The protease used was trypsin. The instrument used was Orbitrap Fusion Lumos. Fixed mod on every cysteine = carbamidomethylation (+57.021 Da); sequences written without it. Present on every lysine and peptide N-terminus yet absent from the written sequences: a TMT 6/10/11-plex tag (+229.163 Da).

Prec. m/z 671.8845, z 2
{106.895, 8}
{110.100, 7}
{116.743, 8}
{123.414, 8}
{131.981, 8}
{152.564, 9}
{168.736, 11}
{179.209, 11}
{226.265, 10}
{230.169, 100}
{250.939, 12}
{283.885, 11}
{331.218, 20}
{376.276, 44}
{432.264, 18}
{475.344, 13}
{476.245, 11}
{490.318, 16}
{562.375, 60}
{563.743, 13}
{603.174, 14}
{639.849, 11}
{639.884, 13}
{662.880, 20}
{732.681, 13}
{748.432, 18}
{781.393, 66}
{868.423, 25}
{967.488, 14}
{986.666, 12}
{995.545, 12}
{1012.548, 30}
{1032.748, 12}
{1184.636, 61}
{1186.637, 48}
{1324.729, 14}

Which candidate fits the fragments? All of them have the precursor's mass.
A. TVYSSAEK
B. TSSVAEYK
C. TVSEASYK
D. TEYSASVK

Candidate D. How many b and y ions match? 4 for A, 4 for B, 4 for C and 8 for D.

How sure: 0.95
Peak identities: 376.276 (y1), 475.344 (y2), 562.375 (y3), 1012.548 (y7), 331.218 (b1), 781.393 (b5), 868.423 (b6), 967.488 (b7), 432.264 (a2), 662.880 (prec-18(2+)), 230.169 (cleaved tag)